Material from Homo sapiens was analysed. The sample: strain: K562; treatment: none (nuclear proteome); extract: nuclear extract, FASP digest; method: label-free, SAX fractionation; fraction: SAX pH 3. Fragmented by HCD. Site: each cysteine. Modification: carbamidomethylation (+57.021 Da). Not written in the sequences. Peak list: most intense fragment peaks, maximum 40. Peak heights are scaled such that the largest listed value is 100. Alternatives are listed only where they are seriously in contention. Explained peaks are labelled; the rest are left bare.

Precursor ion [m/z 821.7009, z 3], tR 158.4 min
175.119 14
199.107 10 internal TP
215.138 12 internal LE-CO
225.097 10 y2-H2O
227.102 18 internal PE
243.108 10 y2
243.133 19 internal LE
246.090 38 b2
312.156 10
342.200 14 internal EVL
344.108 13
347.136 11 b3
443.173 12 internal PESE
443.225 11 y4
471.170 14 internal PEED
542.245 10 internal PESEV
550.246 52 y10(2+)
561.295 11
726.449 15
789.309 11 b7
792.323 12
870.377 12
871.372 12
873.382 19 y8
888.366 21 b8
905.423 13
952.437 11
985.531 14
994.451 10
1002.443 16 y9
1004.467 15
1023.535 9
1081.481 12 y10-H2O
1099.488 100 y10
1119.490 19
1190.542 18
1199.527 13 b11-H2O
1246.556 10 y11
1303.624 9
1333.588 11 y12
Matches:
1. NMTPESEVLESFPEEDSVLSHS: 99%
Mods: none | Precursor error: +0.5 ppm | Share of listed intensity explained: 68% | Protein: Chromatin assembly factor 1 subunit A (CHAF1A, Q13111) | Residues: 264-285 | Precursor neutral mass: 2462.081 Da | Order taken from the database: N1-M2, P4-E7, L9-E10, E15-V18, L19-S20, H21-S22